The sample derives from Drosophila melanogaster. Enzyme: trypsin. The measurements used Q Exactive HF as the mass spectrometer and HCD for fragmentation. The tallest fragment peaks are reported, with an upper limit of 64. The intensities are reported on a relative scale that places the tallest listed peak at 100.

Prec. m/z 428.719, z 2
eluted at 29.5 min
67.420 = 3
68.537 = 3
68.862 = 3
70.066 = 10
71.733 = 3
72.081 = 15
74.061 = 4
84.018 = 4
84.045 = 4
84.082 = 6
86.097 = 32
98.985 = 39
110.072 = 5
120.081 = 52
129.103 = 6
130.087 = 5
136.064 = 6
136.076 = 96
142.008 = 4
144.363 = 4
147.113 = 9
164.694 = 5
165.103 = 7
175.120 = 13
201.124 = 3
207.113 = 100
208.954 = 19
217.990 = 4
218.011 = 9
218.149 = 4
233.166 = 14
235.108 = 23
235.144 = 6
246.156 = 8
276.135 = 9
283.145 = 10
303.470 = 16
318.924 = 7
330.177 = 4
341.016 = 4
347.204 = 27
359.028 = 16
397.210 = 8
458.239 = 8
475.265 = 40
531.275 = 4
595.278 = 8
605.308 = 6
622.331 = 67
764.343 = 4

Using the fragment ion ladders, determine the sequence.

The precursor appears at m/z 428.719 with charge 2+; its neutral mass is 855.423 Da.

y ladder as read from the C-terminus, with water plus a proton (19.018) as the base:
y1 175.120: +156.102 = R
y2 246.156: +71.036 = A
y3 347.204: +101.048 = T
y4 475.265: +128.061 = Q
y5 622.331: +147.066 = F
Spacing between the final y ion and MH+: 234.10 = a gap that fits A + Y, or F + S, or H + P (order open)

Putting the steps together: {234.10}FQTAR. This is not a full sequence.

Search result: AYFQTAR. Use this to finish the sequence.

Gap 234.10 -> AY (234.100)
The peptide's calculated mass is 855.424 Da.

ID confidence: 99%
Matched peaks:
ion	m/z
imm(T)	74.061
imm(Q-NH3)	84.045
imm(F)	120.081
imm(Y)	136.076
y1	175.120
a2	207.113
b2	235.108
y2	246.156
int FQ	276.135
y3-NH3	330.177
y3	347.204
y4-NH3	458.239
y4	475.265
y5-NH3	605.308
y5	622.331